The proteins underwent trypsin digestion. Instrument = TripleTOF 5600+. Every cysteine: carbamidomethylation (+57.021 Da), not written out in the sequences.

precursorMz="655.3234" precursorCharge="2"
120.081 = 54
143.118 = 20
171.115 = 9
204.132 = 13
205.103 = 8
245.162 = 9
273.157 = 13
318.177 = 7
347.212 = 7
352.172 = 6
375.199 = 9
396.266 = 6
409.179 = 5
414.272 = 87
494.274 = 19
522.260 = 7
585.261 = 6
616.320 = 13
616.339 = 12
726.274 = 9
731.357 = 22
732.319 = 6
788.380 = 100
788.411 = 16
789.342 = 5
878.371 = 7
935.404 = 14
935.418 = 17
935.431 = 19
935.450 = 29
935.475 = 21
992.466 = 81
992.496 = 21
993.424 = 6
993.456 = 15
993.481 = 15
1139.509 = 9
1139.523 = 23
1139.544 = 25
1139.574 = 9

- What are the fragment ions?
  y2 204.132, y4 414.272, y6 616.339, y7 731.357, y8 788.380, y9 935.450, y10 992.466, y11 1139.544, b2 171.115, b3 318.177, b4 375.199, b10 993.424, b9-18 878.371, a2 143.118, imm(F) 120.081

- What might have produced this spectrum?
  GIFGFGDSDPIGK (high, 99%)

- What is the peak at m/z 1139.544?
  m/z 1139.544 is due to y11, that is, the last 11 residues (FGFGDSDPIGK), charge 1+.